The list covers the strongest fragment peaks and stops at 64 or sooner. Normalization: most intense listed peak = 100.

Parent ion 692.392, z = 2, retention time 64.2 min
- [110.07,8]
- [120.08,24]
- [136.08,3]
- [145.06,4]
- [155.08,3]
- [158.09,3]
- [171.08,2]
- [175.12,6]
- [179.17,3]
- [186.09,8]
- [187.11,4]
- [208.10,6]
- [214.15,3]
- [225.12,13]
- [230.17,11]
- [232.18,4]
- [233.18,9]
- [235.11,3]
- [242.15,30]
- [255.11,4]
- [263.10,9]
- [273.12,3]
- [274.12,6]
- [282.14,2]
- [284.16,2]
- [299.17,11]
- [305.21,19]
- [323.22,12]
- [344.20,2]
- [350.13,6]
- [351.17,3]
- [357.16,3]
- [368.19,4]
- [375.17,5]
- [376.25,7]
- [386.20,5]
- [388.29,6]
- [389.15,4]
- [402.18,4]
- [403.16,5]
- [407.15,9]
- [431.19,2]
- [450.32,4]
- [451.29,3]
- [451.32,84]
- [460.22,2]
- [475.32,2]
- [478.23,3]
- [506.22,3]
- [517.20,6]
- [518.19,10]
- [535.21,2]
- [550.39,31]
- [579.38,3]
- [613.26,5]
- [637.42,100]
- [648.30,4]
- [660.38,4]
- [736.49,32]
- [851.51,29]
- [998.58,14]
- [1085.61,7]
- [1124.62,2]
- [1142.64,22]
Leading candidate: LQGSFDVSVK[TMTpro] (99%)
Modifications: a TMTpro tag on K10; Chemical formula: C56[13C]7H103N13[15N]2O19; Monoisotopic mass: 1382.7730 Da; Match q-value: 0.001; Taxon: Homo sapiens
Matched peaks: y1+ 451.32; y2+ 550.39; y3+ 637.42; y4+ 736.49; y5+ 851.51; y6+ 998.58; y7+ 1085.61; y8+ 1142.64; b2+ 242.15; b3+ 299.17; b4+ 386.20; b6+ 648.30; y8-H2O+ 1124.62; b2-NH3+ 225.12; b3-NH3+ 282.14; b4-H2O+ 368.19; a2+ 214.15; int. GS 145.06; int. QG-CO 158.09; int. QG 186.09; int. VS 187.11; int. SF 235.11; int. QGS-H2O 255.11; int. FD 263.10; int. QGS 273.12; int. SFD 350.13; int. GSFD 407.15; imm(F) 120.08; intact tag 305.21

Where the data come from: Sample species: Homo sapiens. The digesting enzyme was trypsin. Run on Orbitrap Exploris 480, fragmented with HCD.